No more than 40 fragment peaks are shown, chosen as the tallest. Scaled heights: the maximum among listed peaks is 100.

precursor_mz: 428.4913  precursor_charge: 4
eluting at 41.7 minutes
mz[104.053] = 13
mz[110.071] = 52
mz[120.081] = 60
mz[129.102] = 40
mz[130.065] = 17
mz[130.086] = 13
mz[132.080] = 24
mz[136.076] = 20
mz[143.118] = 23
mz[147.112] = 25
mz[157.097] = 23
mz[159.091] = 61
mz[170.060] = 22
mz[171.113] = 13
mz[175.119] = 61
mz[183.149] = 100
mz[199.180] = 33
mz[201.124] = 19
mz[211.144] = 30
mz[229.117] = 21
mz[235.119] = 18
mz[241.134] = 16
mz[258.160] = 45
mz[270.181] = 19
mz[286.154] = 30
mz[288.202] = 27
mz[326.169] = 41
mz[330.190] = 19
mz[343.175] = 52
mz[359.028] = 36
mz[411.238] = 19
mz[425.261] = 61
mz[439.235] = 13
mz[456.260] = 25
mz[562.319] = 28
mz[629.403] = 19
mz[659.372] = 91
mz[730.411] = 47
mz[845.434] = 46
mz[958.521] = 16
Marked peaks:
internal PL-CO 183.149
y5 659.372
immonium W 159.091
y1 175.119
y3 425.261
immonium H 110.071
b3 343.175
y6 730.411
y7 845.434
a2 258.160
internal PLD 326.169
internal VG-CO 129.102
b2 286.154
internal PL 211.144
y4 562.319
y2 288.202
b4 456.260
internal GL-CO 143.118
internal VG 157.097
internal LD 229.117
internal VGL 270.181
y5 2+ 330.190
internal LS 201.124
internal PH 235.119
y8 958.521
internal GL 171.113
Shortlist:
1. WVGLLSPLDAPHHLR [near certain]
Modifications: none | Formula: C80H123N23O19 | Theoretical neutral mass: 1709.9366 Da | Error: -0.3 ppm | Protein match: Uncharacterized protein (PCOR1329_LOCUS85526, A0ABN9YG56) | Residues: 186-200 | Neutral mass: 1709.936 Da | Residues whose order the peaks leave open: W1-V2, L5-P7

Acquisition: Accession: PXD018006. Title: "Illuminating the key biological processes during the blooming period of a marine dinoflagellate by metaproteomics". Sample origin: Prorocentrum donghaiense. Metaproteomic comparison of field-collected cells of the bloom-forming marine dinoflagellate Prorocentrum donghaiense at non-bloom, mid-bloom and late-bloom stages, asking how high biomass growth is sustained under low CO2 and inorganic nutrients. The deposited runs appear to be high-pH fractions of peptide samples. Proteins were proteolysed with trypsin. Instrument and fragmentation method: Q Exactive HF, HCD.